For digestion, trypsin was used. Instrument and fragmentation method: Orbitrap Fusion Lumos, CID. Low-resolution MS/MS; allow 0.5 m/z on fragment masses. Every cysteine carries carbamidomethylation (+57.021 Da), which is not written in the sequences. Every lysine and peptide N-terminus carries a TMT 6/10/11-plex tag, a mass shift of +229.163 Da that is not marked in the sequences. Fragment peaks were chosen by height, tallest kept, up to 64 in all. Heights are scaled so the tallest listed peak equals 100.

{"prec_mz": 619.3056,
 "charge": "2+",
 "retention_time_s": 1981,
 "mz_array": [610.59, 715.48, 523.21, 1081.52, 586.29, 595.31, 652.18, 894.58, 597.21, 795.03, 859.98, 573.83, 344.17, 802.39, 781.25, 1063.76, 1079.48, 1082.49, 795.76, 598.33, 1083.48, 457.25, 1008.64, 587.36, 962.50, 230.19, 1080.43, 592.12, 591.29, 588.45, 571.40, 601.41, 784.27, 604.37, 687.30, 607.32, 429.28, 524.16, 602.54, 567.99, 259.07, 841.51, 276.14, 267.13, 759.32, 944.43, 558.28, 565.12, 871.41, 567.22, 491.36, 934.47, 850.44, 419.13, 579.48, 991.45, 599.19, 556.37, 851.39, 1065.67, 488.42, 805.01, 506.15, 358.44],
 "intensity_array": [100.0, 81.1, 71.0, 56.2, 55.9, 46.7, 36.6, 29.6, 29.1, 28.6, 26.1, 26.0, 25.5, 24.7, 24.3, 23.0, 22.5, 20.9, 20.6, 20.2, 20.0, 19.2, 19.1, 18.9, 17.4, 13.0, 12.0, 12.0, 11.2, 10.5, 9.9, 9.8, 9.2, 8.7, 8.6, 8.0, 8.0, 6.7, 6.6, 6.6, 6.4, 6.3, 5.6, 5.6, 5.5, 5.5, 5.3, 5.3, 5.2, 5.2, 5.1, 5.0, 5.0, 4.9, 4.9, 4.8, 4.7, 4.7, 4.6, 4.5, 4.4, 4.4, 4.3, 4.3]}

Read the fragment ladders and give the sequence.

Precursor m/z 619.3056 at 2+ works out to 1236.597 Da neutral mass.

y ions read from the C-terminal end; the starting point is water plus a proton (19.018):
y2 276.14: +257.12 = a gap that may be A + W, or C(+57.02) + P, or E + Q, or R + T (this step gives no order)
y4 523.21: +247.07 = a gap that may be C(+57.02) + S (this step gives no order)
y5 652.18: +128.97 = E
y6 781.25: +129.07 = E
What is left from the last y ion to MH+: 456.35 = a gap that may be A + R, or L/I + N, or Q + V, after taking off the terminal +229.16 (this step gives no order)

With a proton (1.007) as the starting point, the b ladder from the N-terminus reads:
b1 344.17: +343.16 = N with the terminal +229.16
b2 457.25: +113.08 = L/I
b3 586.29: +129.04 = E
b4 715.48: +129.19 = E
b5 802.39: +86.91 = S
b6 962.50: +160.11 = C(+57.02)
The gap from the last b ion to the whole peptide (MH+, less water) is 257.09, which corresponds to a gap that may be A + W, or C(+57.02) + P, or E + Q, or R + T (this step gives no order)

That gives NLEESC[257.12]; these steps do not settle the rest. L is written for L/I.

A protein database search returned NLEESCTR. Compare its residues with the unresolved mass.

The gap of 257.12 is TR, calculated 257.149.
Peptide mass: 1236.597 Da (calculated).

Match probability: 99%
Identified fragments: 276.14: y(2); 523.21: y(4); 652.18: y(5); 781.25: y(6); 344.17: b(1); 457.25: b(2); 586.29: b(3); 715.48: b(4); 802.39: b(5); 962.50: b(6); 259.07: y(2)-NH3; 419.13: y(3)-NH3; 506.15: y(4)-NH3; 944.43: b(6)-H2O; 429.28: a(2); 558.28: a(3); 934.47: a(6); 610.59: prec-H2O++; 524.16: y(4) isotope; 587.36: b(3) isotope